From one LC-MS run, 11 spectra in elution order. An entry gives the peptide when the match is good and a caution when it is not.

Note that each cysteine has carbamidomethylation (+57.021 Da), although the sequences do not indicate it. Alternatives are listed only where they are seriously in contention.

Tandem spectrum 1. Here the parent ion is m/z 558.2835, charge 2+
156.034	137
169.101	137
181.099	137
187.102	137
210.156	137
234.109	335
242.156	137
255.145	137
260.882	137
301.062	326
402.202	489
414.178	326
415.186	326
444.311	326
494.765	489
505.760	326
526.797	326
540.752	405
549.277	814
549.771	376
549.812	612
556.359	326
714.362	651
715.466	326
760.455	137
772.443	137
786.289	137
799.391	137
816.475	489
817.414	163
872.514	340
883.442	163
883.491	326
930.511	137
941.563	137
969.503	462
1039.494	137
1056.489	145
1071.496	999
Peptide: RKMNPSPASQ
Posterior probability: 35%
Identified fragments: 234.109: y2, 402.202: y4, 549.277: p-H2O^2+, 549.771: p-NH3^2+, 714.362: b6, 969.503: b9

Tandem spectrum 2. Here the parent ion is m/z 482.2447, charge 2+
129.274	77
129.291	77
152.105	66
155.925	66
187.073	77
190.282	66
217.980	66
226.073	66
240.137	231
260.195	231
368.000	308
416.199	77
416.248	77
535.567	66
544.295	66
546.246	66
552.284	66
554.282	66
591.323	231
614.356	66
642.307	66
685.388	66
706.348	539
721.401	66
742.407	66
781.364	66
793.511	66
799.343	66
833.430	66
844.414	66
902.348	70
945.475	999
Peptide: EKDAEMLK
Posterior probability: 60%
Identified fragments: 240.137: b2-H2O, 260.195: y2, 591.323: y5, 706.348: y6

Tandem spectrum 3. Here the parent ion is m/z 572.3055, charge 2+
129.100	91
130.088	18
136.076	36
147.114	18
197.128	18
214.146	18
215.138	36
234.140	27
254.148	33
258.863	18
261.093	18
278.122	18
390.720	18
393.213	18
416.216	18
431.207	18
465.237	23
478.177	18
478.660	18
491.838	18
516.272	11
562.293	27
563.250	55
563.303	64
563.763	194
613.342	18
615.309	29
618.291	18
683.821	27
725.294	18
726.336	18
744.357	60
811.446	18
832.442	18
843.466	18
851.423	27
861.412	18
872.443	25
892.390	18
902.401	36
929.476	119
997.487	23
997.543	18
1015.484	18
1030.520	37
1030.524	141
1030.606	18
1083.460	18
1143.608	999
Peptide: ITGKEGTYFK
Posterior probability: 98%
Identified fragments: 129.100: y1-H2O, 130.088: y1-NH3, 136.076: Y immonium, 147.114: y1, 197.128: b2-H2O, 215.138: b2, 254.148: b3-H2O, 465.237: y8^2+, 563.303: p-H2O^2+, 615.309: y5, 726.336: y6-H2O, 744.357: y6, 872.443: y7, 929.476: y8, 997.487: b9, 1030.520: y9

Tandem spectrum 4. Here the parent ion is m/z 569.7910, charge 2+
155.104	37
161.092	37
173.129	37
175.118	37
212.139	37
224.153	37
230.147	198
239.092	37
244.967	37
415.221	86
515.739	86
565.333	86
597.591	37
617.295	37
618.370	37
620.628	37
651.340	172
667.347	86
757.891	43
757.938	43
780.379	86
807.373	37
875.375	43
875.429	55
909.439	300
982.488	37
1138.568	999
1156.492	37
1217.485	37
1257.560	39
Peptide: TKEEFLESR
Posterior probability: 85%
Identified fragments: 175.118: y1, 212.139: b2-H2O, 230.147: b2, 617.295: b5-H2O, 651.340: y5, 780.379: y6, 909.439: y7, 1138.568: p

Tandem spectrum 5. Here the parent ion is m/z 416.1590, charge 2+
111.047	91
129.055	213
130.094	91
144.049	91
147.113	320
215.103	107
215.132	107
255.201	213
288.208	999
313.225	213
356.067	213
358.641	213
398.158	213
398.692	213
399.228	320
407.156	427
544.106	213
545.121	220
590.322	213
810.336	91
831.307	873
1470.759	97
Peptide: no peptide assigned

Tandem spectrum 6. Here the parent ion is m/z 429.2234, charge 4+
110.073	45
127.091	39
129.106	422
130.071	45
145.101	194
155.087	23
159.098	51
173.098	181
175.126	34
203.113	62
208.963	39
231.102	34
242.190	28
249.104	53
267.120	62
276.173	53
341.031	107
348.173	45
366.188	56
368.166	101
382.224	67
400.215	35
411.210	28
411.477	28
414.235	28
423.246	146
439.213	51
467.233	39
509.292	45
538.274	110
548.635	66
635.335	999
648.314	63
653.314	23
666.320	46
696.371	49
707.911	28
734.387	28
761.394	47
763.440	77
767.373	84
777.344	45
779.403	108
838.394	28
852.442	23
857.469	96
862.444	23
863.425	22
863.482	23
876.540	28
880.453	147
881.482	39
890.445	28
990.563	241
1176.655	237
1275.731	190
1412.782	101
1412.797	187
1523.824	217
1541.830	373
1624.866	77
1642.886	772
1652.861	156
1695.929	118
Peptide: none found

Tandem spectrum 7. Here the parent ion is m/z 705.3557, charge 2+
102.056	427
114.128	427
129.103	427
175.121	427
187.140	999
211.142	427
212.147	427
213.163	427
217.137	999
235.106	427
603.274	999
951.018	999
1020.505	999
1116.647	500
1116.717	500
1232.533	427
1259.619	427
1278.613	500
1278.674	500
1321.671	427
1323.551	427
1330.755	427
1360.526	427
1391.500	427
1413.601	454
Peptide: no confident match

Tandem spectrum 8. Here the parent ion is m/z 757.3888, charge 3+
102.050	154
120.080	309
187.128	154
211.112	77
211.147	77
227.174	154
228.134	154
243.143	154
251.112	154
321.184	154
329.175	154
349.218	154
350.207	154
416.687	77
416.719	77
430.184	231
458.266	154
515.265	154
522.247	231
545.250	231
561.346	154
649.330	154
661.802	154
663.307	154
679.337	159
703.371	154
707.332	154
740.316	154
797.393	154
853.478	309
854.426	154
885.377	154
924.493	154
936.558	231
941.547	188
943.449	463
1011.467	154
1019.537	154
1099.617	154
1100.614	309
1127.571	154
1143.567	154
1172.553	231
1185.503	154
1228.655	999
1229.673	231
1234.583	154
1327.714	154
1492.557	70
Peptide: SVKEAAENNVEYDFIVLTTK
Posterior probability: 60%
Identified fragments: 120.080: F immonium, 936.558: y8, 943.449: b9, 1099.617: y9, 1228.655: y10, 1327.714: y11

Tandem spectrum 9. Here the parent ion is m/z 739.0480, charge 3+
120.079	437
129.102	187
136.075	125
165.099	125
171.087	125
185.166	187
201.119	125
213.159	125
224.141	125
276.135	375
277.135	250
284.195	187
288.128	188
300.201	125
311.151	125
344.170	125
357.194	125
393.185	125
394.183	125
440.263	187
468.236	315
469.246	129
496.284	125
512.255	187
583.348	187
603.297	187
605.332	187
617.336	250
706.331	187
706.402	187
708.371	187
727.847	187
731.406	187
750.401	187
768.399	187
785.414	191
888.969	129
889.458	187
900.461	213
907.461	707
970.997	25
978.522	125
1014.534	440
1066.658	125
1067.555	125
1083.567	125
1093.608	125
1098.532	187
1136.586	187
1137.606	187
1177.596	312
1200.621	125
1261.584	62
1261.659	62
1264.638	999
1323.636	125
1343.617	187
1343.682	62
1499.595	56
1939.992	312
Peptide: FQYELVKDITADGAFDAAIK
Posterior probability: 65%
Identified fragments: 120.079: F immonium, 129.102: y1-H2O, 136.075: Y immonium, 276.135: b2, 512.255: b8^2+, 888.969: y17^2+, 889.458: y9-H2O, 907.461: y9, 1136.586: b9, 1939.992: y18

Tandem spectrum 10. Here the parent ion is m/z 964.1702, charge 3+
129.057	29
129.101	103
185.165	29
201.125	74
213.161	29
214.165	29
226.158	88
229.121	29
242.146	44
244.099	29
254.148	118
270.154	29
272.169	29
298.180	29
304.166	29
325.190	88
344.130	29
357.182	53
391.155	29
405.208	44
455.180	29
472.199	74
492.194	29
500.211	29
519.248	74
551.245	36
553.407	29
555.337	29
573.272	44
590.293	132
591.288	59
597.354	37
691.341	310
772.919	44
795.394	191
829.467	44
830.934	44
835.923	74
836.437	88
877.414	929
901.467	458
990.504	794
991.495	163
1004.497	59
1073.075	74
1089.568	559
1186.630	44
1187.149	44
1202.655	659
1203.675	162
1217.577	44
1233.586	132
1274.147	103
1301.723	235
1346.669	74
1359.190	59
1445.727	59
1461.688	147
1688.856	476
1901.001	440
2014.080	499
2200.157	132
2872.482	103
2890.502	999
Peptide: no confident match

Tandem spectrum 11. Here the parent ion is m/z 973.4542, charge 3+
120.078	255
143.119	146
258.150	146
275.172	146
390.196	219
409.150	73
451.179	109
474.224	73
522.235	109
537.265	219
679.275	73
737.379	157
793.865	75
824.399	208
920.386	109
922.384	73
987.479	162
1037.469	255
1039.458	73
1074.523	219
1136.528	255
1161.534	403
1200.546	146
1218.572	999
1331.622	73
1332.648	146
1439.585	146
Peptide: no confident match

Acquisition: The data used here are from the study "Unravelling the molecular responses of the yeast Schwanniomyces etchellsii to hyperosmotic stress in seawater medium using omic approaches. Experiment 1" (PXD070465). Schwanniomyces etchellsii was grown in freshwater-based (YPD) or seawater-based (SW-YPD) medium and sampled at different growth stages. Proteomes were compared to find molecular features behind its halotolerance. Conditions of this sample: organism: Schwanniomyces etchellsii; strain: CECT 11406; material: yeast cells. The peptides come from proteins digested with trypsin. Measured on TripleTOF 6600+.